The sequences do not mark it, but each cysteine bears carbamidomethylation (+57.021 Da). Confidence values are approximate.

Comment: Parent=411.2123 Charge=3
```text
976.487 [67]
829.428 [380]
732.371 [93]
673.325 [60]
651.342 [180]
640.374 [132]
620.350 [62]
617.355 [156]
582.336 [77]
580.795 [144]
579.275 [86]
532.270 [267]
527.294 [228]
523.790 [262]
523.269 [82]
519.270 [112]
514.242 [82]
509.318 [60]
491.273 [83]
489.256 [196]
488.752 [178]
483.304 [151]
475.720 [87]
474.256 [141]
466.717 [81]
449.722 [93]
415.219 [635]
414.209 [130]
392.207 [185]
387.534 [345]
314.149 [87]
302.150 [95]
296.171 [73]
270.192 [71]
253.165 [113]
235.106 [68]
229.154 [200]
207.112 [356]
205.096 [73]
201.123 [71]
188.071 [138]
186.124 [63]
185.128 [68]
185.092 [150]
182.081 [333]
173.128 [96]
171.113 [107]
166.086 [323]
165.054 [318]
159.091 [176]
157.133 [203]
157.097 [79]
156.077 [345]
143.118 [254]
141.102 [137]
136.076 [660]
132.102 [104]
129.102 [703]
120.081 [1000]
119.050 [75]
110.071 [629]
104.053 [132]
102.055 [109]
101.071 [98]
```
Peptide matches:
  APSFPDKQRW (very strong)
Chemical formula: C57H82N16O15; Mass error: +0.4 ppm; Share of listed intensity explained: 33%; Protein: Citron Rho-interacting kinase (CIT, O14578); Species: Homo sapiens
Matched peaks: y1 (205.096), y3 (489.256), y4 (617.355), y5 (732.371), y6 (829.428), y6^2 (415.219), y7 (976.487), y7^2 (488.752), y8^2 (532.270), y9^2 (580.795), y9^3 (387.534), y8-18^2 (523.269), a2 (141.102), immonium Q (101.071), immonium F (120.081), immonium W (159.091)

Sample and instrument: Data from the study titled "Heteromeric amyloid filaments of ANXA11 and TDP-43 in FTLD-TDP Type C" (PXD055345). The sample was prepared from Homo sapiens. The sample: material: prefrontal cortex, sarkosyl-insoluble filament extract; clinical group: FTLD-TDP type C; extract: sarkosyl-insoluble, chymotrypsin digest; fraction: 4. Proteins were cut into peptides with chymotrypsin. Measured on Q Exactive Plus (HCD).